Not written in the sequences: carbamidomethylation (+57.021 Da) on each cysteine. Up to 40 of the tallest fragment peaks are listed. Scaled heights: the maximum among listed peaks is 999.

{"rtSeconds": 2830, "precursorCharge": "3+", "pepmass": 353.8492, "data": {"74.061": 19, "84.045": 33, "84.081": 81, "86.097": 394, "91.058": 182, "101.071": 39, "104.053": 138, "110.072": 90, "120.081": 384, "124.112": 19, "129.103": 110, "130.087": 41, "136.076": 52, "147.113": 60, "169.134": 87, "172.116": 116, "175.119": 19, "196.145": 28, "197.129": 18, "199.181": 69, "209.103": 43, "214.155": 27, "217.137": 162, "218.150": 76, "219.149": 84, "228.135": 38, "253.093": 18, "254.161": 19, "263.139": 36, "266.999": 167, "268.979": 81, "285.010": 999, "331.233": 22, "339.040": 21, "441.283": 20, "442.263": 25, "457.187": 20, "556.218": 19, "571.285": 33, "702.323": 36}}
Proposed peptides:
1) MIIMTDHAK | 0.99
Modifications: none
Formula: C45H78N12O13S2
Precursor error: +0.5 ppm
Explained intensity: 32%
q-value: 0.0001
Measured neutral mass: 1058.526 Da
Residues the ladder does not order: M1-I3, T5-H7
Annotated peaks: 147.113 (y1+); 74.061 (y1++); 218.150 (y2+); 571.285 (y5+); 702.323 (y6+); 129.103 (y1-H2O+); 130.087 (y1-NH3+); 217.137 (a2+); 84.081 (K-NH3 immonium); 86.097 (L/I immonium); 104.053 (M immonium); 110.072 (H immonium)

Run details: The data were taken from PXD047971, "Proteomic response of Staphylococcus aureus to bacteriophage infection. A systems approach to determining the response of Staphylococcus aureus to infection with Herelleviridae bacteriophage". The biological source of the sample is Staphylococcus aureus. Conditions of this sample: strain: SA191REV (sequence type 239); material: cells; medium: LB. The proteins had been digested by trypsin. For these measurements the instrument was Q Exactive HF.